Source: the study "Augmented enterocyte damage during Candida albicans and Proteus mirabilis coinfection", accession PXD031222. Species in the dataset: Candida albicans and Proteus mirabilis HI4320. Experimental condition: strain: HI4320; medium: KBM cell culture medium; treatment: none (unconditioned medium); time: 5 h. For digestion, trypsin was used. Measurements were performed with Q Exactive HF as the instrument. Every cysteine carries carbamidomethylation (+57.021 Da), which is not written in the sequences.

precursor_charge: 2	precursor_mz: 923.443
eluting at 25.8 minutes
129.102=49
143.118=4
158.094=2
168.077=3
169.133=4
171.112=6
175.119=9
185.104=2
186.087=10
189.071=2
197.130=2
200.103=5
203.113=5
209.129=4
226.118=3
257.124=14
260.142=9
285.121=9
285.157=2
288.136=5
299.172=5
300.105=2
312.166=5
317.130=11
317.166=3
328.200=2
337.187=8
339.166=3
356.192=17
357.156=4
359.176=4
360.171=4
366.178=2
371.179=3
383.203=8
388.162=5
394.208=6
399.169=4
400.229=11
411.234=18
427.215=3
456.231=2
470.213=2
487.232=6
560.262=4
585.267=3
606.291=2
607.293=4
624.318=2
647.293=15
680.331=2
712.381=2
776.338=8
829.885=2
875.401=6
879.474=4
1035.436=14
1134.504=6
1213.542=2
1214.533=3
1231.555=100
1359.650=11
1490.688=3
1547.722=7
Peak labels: 175.119 [y1], 400.229 [y3], 560.262 [y4], 647.293 [y5], 776.338 [y6], 875.401 [y7], 1035.436 [y8], 1134.504 [y9], 1231.555 [y10], 1359.650 [y11], 680.331 [y11^2], 1490.688 [y12], 1547.722 [y13], 171.112 [b2], 299.172 [b3], 356.192 [b4], 487.232 [b5], 712.381 [b7], 158.094 [y1-NH3], 383.203 [y3-NH3], 1213.542 [y10-H2O], 1214.533 [y10-NH3], 339.166 [b4-NH3], 470.213 [b5-NH3], 143.118 [a2], 328.200 [a4], 169.133 [internal PV-CO], 186.087 [internal QG], 189.071 [internal GM], 197.130 [internal PV], 200.103 [internal AQ], 226.118 [internal PQ], 257.124 [internal AQG], 260.142 [internal MK], 317.130 [internal QGM], 317.166 [internal GMK], 359.176 [internal VCV], 388.162 [internal AQGM], 585.267 [internal PVCVE]
Suggested sequence: VAQGMKPVCVESCPQR
Reliability: secure
Mods: only the fixed ones
Formula: C75H128N24O24S3
Calculated monoisotopic mass: 1844.8695 Da
Order taken from the database: V1-A2, P14-Q15